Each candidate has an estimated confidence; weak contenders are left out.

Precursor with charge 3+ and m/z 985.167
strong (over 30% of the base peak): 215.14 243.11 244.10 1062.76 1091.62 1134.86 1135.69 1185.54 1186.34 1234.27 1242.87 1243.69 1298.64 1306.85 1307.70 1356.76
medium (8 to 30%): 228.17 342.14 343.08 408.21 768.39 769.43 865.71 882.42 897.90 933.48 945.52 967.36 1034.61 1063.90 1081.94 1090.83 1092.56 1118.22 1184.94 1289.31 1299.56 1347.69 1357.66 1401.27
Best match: none found

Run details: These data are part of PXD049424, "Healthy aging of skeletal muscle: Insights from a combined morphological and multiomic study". The sample comes from Homo sapiens. Proteins were cut into peptides with trypsin. Recorded with HCD fragmentation (instrument: Orbitrap Fusion Lumos). MS2 resolution: low (0.5 m/z tolerance).